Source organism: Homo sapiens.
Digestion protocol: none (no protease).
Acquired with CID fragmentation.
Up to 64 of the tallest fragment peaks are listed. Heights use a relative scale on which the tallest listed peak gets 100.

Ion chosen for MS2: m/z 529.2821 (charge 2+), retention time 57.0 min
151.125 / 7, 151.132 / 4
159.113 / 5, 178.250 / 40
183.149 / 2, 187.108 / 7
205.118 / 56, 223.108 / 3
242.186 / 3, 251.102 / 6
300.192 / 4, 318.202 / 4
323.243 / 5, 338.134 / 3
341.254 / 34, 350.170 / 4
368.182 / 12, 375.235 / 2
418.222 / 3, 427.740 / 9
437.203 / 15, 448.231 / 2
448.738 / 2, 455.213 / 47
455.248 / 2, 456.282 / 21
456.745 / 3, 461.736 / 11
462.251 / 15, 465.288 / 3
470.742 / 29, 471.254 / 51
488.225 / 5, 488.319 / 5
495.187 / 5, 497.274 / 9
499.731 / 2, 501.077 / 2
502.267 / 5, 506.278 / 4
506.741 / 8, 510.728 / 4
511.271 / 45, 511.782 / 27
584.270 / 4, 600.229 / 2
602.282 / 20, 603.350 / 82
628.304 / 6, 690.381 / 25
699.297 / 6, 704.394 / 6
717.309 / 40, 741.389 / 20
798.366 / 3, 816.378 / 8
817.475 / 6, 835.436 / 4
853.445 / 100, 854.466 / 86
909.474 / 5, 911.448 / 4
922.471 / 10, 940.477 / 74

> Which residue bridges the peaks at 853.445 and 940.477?
The step is 87.032; serine (S) has residue mass 87.032 and matches it.

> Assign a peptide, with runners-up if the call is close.
KIVDFSYSV - 0.99

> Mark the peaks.
205.118 [y2] | 368.182 [y3] | 455.213 [y4] | 602.282 [y5] | 717.309 [y6] | 816.378 [y7] | 242.186 [b2] | 341.254 [b3] | 456.282 [b4] | 603.350 [b5] | 690.381 [b6] | 853.445 [b7] | 940.477 [b8] | 470.742 [b8^2] | 187.108 [y2-H2O] | 350.170 [y3-H2O] | 437.203 [y4-H2O] | 584.270 [y5-H2O] | 699.297 [y6-H2O] | 798.366 [y7-H2O] | 911.448 [y8-H2O] | 323.243 [b3-H2O] | 835.436 [b7-H2O] | 418.222 [b7-H2O^2] | 922.471 [b8-H2O] | 461.736 [b8-H2O^2] | 223.108 [internal SY-CO] | 251.102 [internal SY] | 338.134 [internal SYS]

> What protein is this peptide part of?
Mitotic checkpoint serine/threonine-protein kinase BUB1 beta (BUB1B, O60566), residues 908 to 916.

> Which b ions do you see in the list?
b2, b3, b4, b5, b6, b7 and b8.